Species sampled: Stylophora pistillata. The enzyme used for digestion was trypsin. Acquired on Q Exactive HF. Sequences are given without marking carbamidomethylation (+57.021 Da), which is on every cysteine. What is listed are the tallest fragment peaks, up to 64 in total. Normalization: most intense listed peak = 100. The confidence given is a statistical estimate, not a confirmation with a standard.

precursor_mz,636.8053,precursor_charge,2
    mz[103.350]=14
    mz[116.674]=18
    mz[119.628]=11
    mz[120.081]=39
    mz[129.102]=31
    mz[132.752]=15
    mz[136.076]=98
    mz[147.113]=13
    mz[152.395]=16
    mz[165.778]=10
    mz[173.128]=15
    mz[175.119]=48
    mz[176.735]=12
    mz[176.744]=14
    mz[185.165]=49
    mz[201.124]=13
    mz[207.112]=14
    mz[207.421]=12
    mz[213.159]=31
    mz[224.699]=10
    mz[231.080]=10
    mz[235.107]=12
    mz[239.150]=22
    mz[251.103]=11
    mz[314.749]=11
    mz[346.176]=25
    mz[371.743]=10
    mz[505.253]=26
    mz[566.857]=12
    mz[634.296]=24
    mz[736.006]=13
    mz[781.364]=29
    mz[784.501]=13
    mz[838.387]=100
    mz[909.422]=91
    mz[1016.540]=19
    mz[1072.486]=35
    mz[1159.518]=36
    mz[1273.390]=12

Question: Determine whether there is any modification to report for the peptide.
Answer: Yes. To be listed: deamidation on Q7.

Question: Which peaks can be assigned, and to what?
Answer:
mz,ion
175.12,y1 +R
505.25,y4 +GCI
634.30,y5 +Q[Deamidated]
781.36,y6 +F
838.39,y7 +G
909.42,y8 +A
1072.49,y9 +Y
1159.52,y10 +S
201.12,b2 +IS
346.18,b3-18
173.13,a2
207.11,YA-28 internal
235.11,YA internal
251.10,SY internal
120.08,imm F
136.08,imm Y

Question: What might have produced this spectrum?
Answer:
1) ISYAGFQ[Deamidated]GCIR [0.99]

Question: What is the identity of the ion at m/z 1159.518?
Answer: m/z 1159.518 is assigned as y10, that is, the last 10 residues (SYAGFQGCIR), charge 1+.